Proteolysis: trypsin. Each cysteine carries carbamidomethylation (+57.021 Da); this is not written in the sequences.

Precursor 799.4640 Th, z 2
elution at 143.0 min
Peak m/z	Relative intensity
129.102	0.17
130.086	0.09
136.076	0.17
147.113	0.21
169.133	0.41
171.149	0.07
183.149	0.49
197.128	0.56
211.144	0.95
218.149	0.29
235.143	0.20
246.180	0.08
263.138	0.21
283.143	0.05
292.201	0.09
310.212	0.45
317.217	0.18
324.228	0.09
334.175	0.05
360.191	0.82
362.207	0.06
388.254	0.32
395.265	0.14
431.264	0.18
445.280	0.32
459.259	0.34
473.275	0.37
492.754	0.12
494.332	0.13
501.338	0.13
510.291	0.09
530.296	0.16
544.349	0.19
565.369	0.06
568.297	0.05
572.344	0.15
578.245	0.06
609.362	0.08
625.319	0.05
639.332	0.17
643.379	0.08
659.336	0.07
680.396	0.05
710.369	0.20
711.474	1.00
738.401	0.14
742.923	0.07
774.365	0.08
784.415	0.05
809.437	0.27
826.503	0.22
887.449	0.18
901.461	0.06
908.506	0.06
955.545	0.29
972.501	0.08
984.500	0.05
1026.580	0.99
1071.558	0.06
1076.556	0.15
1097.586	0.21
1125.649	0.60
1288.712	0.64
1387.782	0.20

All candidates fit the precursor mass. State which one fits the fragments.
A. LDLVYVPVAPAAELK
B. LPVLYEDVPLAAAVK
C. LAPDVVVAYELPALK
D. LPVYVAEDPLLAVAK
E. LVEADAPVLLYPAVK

D, peptide LPVYVAEDPLLAVAK. Compare the matched b and y ions: 2 for A, 9 for B, 2 for C, 21 for D and 5 for E.

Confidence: 0.99
Peak labels:
129.102 y1-H2O
130.086 y1-NH3
136.076 imm(Y)
147.113 y1
169.133 int. PV-CO
183.149 a2
197.128 int. PV
211.144 b2
218.149 y2
235.143 int. VY-CO
263.138 int. VY
292.201 b3-H2O
310.212 b3
317.217 y3
324.228 int. PLL
334.175 int. YVA
360.191 int. PVY
362.207 int. VYV
388.254 y4
395.265 int. PLLA
445.280 a4
459.259 int. PVYV
473.275 b4
494.332 int. PLLAV
501.338 y5
530.296 int. PVYVA
544.349 a5
565.369 int. PLLAVA
572.344 b5
643.379 b6
659.336 int. PVYVAE
711.474 y7
742.923 y14 2+
826.503 y8
887.449 b8
955.545 y9
984.500 b9
1026.580 y10
1097.586 b10
1125.649 y11
1288.712 y12
1387.782 y13